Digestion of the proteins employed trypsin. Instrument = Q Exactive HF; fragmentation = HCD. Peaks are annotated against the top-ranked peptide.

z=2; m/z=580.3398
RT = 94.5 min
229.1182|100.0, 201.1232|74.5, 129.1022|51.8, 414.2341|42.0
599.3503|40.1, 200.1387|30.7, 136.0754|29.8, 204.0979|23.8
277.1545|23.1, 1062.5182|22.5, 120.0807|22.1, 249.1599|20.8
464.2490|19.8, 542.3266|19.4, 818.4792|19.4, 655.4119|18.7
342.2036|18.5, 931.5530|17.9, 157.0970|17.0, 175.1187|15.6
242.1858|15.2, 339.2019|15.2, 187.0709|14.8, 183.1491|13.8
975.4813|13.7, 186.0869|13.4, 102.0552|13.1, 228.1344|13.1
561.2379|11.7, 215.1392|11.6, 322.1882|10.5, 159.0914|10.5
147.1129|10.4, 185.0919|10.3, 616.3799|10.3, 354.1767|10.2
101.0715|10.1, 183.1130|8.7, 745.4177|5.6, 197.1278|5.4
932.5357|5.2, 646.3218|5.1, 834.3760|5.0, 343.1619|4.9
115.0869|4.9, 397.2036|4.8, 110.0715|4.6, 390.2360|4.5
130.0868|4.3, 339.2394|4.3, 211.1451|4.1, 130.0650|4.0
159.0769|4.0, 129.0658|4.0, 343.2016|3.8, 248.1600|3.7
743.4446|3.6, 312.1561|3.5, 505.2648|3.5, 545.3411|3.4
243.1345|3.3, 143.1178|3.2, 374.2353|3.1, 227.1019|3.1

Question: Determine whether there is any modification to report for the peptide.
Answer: No, there is none to report.

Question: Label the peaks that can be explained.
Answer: 204.0979 [y_2 +QG], 414.2341 [y_4 +PI], 542.3266 [y_5 +K], 655.4119 [y_6 +L], 818.4792 [y_7 +Y], 931.5530 [y_8 +I], 229.1182 [b_2 +VE], 342.2036 [b_3 +I], 505.2648 [b_4 +Y], 186.0869 [y_2-H2O], 187.0709 [y_2-NH3], 397.2036 [y_4-NH3], 201.1232 [a_2], 183.1491 [PI-CO internal], 211.1451 [PI internal], 215.1392 [EI-CO internal], 242.1858 [LK internal], 243.1345 [EI internal], 249.1599 [IY-CO internal], 277.1545 [IY internal], 339.2019 [PIQ internal], 339.2394 [LKP internal], 390.2360 [IYL internal], 101.0715 [immonium Q], 102.0552 [immonium E], 136.0754 [immonium Y]

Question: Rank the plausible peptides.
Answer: VEIYLKPIQG
How sure: confident, 99%
Other possibilities: n/a

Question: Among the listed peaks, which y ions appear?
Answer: y2, y4, y5, y6, y7 and y8.